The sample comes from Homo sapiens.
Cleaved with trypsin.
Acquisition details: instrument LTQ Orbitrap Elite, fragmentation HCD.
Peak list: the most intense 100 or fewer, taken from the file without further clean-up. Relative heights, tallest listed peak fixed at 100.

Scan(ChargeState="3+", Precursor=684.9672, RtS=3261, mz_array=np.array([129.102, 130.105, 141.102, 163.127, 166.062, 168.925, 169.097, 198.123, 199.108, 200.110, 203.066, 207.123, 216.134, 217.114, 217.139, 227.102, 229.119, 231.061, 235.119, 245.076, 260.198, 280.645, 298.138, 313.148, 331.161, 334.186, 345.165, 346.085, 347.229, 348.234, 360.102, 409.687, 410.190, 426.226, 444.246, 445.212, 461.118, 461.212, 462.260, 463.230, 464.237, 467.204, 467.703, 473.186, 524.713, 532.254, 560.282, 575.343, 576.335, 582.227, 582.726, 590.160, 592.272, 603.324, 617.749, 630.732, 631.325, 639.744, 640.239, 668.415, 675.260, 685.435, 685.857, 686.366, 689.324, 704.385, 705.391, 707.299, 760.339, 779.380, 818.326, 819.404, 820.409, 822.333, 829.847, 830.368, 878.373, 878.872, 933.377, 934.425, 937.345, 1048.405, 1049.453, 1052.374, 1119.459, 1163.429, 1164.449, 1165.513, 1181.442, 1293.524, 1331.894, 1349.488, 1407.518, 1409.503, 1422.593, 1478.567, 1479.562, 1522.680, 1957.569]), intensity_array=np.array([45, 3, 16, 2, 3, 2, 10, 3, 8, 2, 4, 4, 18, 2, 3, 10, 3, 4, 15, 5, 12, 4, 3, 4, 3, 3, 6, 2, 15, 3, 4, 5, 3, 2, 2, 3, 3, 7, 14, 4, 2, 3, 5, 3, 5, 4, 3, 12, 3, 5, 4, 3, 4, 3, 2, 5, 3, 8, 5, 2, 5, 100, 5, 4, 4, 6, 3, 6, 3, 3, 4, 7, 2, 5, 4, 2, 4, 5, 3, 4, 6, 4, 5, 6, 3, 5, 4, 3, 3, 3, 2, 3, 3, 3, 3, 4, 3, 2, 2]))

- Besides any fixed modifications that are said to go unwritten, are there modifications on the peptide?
  No modification to report.

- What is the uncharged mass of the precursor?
  From (m/z − 1.00728) × 3 we get 2051.880 Da.

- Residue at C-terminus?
  Leucine or isoleucine, symbol L/I.

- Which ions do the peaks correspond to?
  141.102 is a2; 169.097 is b2; 260.198 is y2; 298.138 is b3; 313.148 is DSK-H2O internal; 331.161 is DSK internal; 334.186 is PHV internal; 347.229 is y3; 348.234 is y3 isotope; 360.102 is EDD internal; 444.246 is y4-H2O; 445.212 is b8 2+; 461.118 is DDDD internal; 461.212 is PEPH internal; 462.260 is y4; 463.230 is EPHV internal; 464.237 is EPHV internal isotope; 473.186 is VEED internal; 532.254 is b5; 560.282 is PEPHV internal; 575.343 is y5; 592.272 is PHVEE internal; 603.324 is a6; 617.749 is b11 2+; 631.325 is b6; 675.260 is b12 2+; 689.324 is PEPHVE internal; 704.385 is y6; 705.391 is y6 isotope; 707.299 is PHVEED internal; 819.404 is y7; 820.409 is y7 isotope; 829.847 is y14 2+; 878.373 is y15 2+; 878.872 is y15 2+ isotope; 934.425 is y8; 1049.453 is y9; 1119.459 is b10; 1293.524 is y11; 1349.488 is b12; 1422.593 is y12; 1478.567 is b13; 1479.562 is b13 isotope

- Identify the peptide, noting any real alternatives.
  APEPHVEEDDDDELDSKL, very strong

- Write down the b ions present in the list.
  b2, b3, b5, b6, b8, b10, b11, b12 and b13.